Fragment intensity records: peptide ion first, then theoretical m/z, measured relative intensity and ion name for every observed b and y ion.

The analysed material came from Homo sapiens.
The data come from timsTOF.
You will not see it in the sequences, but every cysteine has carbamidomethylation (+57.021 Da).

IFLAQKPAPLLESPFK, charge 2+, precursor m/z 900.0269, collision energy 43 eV
930.529 999 "y8"
1098.619 906 "y10"
869.524 855 "b8"
1226.714 669 "y11"
374.244 618 "b3"
701.434 587 "b6"
1321.788 577 "b12"
478.266 566 "y4"
445.281 556 "b4"

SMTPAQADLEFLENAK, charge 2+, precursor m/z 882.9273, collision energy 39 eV
320.127 999 "b3"
616.276 703 "b6"
963.515 675 "y8"
1191.535 641 "b11"
488.217 620 "b5"
332.193 551 "y3"
915.424 517 "b9"
1044.467 489 "b10"
461.235 427 "y4"
1445.727 427 "y13"
687.313 386 "b7"
721.388 372 "y6"
1348.674 365 "y12"
850.430 351 "y7"
1304.619 269 "b12"
1078.542 241 "y9"
1277.637 227 "y11"
1149.579 214 "y10"

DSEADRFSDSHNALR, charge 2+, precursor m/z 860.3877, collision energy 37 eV
359.240 999 "y3"
1545.656 693 "b14"
473.283 666 "y4"
697.374 522 "y6"
812.401 522 "y7"
1023.401 522 "b9"
1517.709 414 "y13"

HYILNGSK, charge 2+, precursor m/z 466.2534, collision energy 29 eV
301.130 999 "b2"
414.214 719 "b3"
518.293 688 "y5"
405.209 412 "y4"
234.145 403 "y2"
698.362 394 "b6"
527.298 377 "b4"
291.166 302 "y3"
641.341 228 "b5"
785.394 223 "b7"
631.377 145 "y6"
794.441 136 "y7"

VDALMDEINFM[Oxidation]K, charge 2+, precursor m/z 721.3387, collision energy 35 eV
286.140 999 "b3"
399.224 841 "b4"
645.291 683 "b6"
912.413 661 "y7"
441.217 646 "y3"
555.260 563 "y4"
530.264 556 "b5"
797.386 556 "y6"
215.103 511 "b2"
1227.575 458 "y10"
1043.454 436 "y8"
668.344 383 "y5"
774.334 360 "b7"
294.148 346 "y2"
1342.602 315 "y11"
1001.461 218 "b9"

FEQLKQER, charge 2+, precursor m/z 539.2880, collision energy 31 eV
801.458 999 "y6"
560.315 780 "y4"
673.399 710 "y5"
405.177 518 "b3"
432.220 518 "y3"
930.500 423 "y7"
646.356 254 "b5"
304.162 237 "y2"
277.118 233 "b2"
774.414 178 "b6"
518.261 120 "b4"
903.457 111 "b7"

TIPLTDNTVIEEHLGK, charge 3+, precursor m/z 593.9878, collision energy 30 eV
712.362 999 "y6"
783.412 579 "y14++"
312.192 411 "b3"
825.446 359 "y7"
215.139 306 "b2"
413.227 300 "y7++"
734.886 294 "y13++"
1025.563 276 "y9"
678.344 273 "y12++"
317.218 261 "y3"
583.320 185 "y5"
924.515 156 "y8"
755.393 147 "b7"
454.277 144 "y4"
1355.680 109 "y12"
1139.605 103 "y10"
627.820 97 "y11++"
1254.632 85 "y11"